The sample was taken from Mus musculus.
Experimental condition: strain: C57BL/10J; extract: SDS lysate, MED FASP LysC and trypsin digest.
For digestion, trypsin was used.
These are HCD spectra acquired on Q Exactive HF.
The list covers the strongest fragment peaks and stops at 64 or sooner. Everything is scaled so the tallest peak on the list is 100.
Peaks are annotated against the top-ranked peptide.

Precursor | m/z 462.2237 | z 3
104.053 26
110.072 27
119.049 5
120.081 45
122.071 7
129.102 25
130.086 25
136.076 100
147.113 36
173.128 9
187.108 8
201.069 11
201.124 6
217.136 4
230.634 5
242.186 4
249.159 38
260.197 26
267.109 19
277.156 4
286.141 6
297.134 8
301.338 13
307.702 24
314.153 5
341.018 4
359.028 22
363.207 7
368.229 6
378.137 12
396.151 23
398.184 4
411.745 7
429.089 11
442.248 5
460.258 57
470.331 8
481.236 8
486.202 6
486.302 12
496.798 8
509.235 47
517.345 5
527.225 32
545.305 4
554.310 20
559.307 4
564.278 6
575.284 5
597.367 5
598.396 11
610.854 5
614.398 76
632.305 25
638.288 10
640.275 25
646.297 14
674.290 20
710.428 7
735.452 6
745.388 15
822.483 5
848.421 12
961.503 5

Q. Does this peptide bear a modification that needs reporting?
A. Negative.

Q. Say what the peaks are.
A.
104.053 → imm M
110.072 → imm H
129.102 → y1-H2O
130.086 → y1-NH3
147.113 → y1
230.634 → y4 2+
242.186 → y2-H2O
260.197 → y2
267.109 → b2
286.141 → internal-LGD
314.153 → internal-PCL
363.207 → y3
378.137 → b3-H2O
396.151 → b3
442.248 → y4-H2O
460.258 → y4
509.235 → b4
575.284 → y5
632.305 → y6
640.275 → b5
745.388 → y7

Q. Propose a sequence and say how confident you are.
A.
1. HEELMLGDPCLK [0.99]

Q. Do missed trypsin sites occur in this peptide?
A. It has none.

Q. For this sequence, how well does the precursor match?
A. With a calculated m/z of 462.2248, the error comes to -2.4 ppm.

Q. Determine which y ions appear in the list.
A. y1, y2, y3, y4, y5, y6 and y7.